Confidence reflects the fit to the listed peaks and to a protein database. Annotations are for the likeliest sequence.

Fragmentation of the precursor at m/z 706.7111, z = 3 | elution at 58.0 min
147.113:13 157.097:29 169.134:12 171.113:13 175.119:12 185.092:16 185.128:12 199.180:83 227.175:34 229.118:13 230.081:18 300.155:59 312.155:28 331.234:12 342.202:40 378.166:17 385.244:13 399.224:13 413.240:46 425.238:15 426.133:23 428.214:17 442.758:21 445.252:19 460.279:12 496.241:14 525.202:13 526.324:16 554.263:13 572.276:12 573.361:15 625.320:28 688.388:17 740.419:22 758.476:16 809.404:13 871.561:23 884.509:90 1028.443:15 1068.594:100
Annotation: 147.11 -> y1 | 157.10 -> internal PS-CO | 185.09 -> internal PS | 185.13 -> internal AI | 199.18 -> a2 | 227.18 -> b2 | 229.12 -> internal LD | 300.16 -> internal LDA | 312.16 -> internal PVD | 331.23 -> y3 | 342.20 -> b3 | 378.17 -> internal VDY | 385.24 -> a4 | 399.22 -> internal DAIV | 413.24 -> b4 | 425.24 -> internal PVDI | 426.13 -> internal DYM[Oxidation] | 442.76 -> y8(2+) | 460.28 -> y4 | 496.24 -> internal PSPVD | 525.20 -> internal VDYM[Oxidation] | 526.32 -> b5 | 573.36 -> y5 | 625.32 -> internal PVDIEA | 688.39 -> y6 | 740.42 -> b7 | 884.51 -> y8 | 1068.59 -> y10
Plausible peptides:
1) LLDAIVDYM[Oxidation]PSPVDIEAIK - 0.99
Modifications: oxidation on M9; Monoisotopic mass: 2117.0966 Da; Precursor error: +7.0 ppm; Matched intensity: 82%; Backbone bonds with an ion: 12 of 18; Source protein: Elongation factor G (fusA, A3DIZ9); Protein's organism: Acetivibrio thermocellus; Measured neutral mass: 2117.111 Da; Residues the ladder does not order: V6-D7, Y8-M9, P10-S11, P12-V13, A17-I18

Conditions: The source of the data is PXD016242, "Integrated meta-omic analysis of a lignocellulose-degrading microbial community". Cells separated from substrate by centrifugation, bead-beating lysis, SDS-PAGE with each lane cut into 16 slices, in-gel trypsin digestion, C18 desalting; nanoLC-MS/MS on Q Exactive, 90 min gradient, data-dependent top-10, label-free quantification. Enzyme used for proteolysis: trypsin. The fragmentation method was HCD, and the measurements were made on Q Exactive.